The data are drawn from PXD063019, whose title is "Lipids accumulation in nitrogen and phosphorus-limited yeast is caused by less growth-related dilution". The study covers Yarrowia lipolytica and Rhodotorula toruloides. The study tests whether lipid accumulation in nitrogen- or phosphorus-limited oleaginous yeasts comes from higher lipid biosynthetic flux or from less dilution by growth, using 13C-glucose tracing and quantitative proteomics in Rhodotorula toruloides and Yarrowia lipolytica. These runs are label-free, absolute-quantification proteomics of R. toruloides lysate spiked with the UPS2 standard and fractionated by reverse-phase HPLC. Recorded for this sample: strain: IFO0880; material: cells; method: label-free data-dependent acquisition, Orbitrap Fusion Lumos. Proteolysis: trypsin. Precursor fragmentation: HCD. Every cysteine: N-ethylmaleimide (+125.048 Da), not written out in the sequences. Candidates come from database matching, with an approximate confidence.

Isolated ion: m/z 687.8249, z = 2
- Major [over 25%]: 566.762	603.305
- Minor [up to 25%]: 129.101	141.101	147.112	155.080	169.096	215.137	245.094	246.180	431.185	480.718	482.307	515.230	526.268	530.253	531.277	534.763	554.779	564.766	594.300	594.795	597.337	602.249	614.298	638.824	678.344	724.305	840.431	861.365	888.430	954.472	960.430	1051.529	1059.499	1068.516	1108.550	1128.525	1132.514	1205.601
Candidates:
1) LEPM[+15.9949]ELDPETGK	90%
Formula: C58H95N13O23S; Calculated monoisotopic mass: 1373.6384 Da; Precursor error: -2.3 ppm; Matched intensity: 22%; Bonds covered: 4 of 11; Species: Rhodotorula toruloides; Observed mass: 1373.635 Da
Peak identities: 129.10 y1-18 | 147.11 y1 | 215.14 a2 | 531.28 y5 | 534.76 y10-64^2+ | 566.76 y10^2+ | 888.43 y8 | 1068.52 y10-64 | 1132.51 y10